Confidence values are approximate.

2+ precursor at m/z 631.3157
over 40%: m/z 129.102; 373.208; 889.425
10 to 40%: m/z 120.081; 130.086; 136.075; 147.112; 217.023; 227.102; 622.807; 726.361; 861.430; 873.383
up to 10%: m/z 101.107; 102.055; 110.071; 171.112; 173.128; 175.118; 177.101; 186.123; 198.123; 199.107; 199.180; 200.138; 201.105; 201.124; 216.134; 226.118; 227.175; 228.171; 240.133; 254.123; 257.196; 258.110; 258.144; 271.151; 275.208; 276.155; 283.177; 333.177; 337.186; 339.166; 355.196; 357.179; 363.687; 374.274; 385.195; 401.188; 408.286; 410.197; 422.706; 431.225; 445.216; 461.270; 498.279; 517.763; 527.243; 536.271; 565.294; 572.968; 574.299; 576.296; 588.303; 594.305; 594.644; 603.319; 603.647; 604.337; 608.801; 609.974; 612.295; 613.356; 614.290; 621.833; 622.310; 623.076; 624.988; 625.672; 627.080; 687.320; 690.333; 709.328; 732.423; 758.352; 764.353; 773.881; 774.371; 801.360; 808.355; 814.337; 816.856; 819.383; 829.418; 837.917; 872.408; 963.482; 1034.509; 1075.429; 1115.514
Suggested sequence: NRNLGGNYPEK
Match confidence: 0.99
Other possibilities: -
Modified residues: none
Formula: C53H84N18O18
Calculated mass: 1260.6211 Da
Mass error: -3.4 ppm
Intensity explained: 57%
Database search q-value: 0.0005
Protein's organism: Mus musculus
Neutral mass: 1260.617 Da
Order taken from the database: G5-N7
What each peak is: y(1)-H2O = 129.102, y(3) = 373.208, b(8) = 889.425, y(1) = 147.112, a(8) = 861.430, b(7) = 726.361, y(1)-NH3 = 130.086, precursor-NH3 2+ = 622.807, immonium Y = 136.075, y(2)-H2O = 258.144, b(10) = 1115.514, y(2) = 276.155, precursor-H2O 2+ = 622.310, b(8) 2+ = 445.216, y(3)-H2O = 355.196, y(10) 2+ = 574.299, b(2)-NH3 = 254.123, immonium E = 102.055, b(2) = 271.151, b(6)-H2O = 594.305, y(4) = 536.271, b(7)-NH3 = 709.328, b(3) = 385.195, immonium K = 101.107, b(8)-NH3 = 872.408, y(7) = 764.353, b(4) = 498.279, b(7) 2+ = 363.687, y(10)-H2O 2+ = 565.294
Probably mixed in: GGFGPRDADSDENDKGEK, charge 3, m/z 631.94; its peaks: y(3) = 333.177, y(4) = 461.270, y(5) = 576.296, b(7) = 687.320, b(8) = 758.352, y(7) = 819.383, b(9) = 873.383

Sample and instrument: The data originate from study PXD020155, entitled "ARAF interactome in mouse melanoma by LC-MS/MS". This one is from Mus musculus. The digest was prepared with trypsin. Instrument: Q Exactive HF-X (fragmentation by HCD).